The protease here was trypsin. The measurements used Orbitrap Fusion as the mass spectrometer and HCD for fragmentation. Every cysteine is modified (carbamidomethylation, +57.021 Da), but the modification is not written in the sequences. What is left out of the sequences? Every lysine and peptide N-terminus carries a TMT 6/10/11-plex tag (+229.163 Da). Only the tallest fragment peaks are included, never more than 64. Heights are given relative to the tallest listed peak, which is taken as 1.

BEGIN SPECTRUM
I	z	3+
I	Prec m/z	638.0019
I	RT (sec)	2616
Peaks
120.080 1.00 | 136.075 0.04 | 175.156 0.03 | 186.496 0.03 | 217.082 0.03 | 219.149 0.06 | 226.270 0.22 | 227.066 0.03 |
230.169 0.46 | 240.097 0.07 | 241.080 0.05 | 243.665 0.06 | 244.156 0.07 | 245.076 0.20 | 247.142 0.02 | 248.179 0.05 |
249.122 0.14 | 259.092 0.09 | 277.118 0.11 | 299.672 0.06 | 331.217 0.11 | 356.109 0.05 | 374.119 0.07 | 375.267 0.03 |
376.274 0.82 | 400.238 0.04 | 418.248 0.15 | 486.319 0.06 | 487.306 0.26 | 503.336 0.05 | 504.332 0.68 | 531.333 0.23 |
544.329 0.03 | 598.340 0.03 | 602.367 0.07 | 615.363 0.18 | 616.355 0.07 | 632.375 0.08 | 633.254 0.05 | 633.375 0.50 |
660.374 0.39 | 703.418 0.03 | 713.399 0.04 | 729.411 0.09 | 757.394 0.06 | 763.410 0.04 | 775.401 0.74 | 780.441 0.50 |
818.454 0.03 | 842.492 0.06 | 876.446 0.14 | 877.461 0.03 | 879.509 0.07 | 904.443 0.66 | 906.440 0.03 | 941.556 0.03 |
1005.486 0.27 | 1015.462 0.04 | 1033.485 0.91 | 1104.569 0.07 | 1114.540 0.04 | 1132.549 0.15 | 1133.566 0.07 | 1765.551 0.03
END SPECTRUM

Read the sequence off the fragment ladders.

The precursor ion (m/z 638.0019, charge 3+) has a neutral mass of 1910.984 Da.

y-ion series, C-terminus onward, starting at 19.018 (water plus a proton):
y1 376.274: +357.256 = K(+229.16)
y2 504.332: +128.058 = Q
y3 633.375: +129.043 = E
y4 780.441: +147.066 = F
y5 879.509: +99.068 = V
What is left from the last y ion to MH+: 1032.48 = a stretch that the mass alone does not identify

b-ion ladder, read starting at the N-terminus, from a single proton (1.007):
b1 331.217: +330.210 = T with the terminal +229.16
b2 418.248: +87.031 = S
b3 531.333: +113.085 = L/I
b4 660.374: +129.041 = E
b5 775.401: +115.027 = D
b6 904.443: +129.042 = E
b7 1033.485: +129.042 = E
b8 1132.549: +99.064 = V

The peptide assignment is TSLEDEEVFEQK, for which the calculated mass is 1910.988 Da. Caveat: nothing in these steps tells L from I.

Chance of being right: 99%
Fragment assignments:
120.080 immonium F
217.082 internal ED-CO
219.149 internal VF-CO
227.066 internal ED-H2O
230.169 whole tag
241.080 internal EE-H2O
244.156 y2-NH3++
245.076 internal ED
247.142 internal VF
249.122 internal FE-CO
259.092 internal EE
277.118 internal FE
331.217 b1
356.109 internal EDE-H2O
374.119 internal EDE
376.274 y1
400.238 b2-H2O
418.248 b2
486.319 y2-H2O
487.306 y2-NH3
503.336 a3
504.332 y2
531.333 b3
615.363 y3-H2O
632.375 a4
633.375 y3
660.374 b4
757.394 b5-H2O
763.410 y4-NH3
775.401 b5
780.441 y4
876.446 a6
879.509 y5
904.443 b6
1005.486 a7
1033.485 b7
1114.540 b8-H2O
1132.549 b8